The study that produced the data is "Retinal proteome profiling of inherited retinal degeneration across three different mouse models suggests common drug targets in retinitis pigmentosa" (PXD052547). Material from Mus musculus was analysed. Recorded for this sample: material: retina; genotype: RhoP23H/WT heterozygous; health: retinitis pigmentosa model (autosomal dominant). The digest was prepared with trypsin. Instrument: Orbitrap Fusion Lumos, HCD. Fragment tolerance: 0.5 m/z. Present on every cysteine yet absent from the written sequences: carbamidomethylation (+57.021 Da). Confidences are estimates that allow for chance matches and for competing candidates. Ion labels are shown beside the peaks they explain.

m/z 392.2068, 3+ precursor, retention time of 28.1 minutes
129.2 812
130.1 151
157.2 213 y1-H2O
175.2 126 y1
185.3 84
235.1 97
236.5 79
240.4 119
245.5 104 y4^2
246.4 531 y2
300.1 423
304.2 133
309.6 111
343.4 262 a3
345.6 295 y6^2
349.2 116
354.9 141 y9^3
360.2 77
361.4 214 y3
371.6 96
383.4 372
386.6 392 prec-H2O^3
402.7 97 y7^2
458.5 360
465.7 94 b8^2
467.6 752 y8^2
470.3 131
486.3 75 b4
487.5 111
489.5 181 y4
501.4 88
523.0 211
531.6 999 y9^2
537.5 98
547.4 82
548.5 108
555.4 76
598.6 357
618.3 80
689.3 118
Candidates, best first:
  LKEDAEKDAR - 99%
PTMs: none
Monoisotopic mass: 1173.5990 Da
Precursor mass error: -0.3 ppm
Protein match: Guanine nucleotide-binding protein G(t) subunit alpha-1 (Gnat1, P20612)
Species: Mus musculus
Observed mass: 1173.599 Da
Stretches of unproven order: A5-E6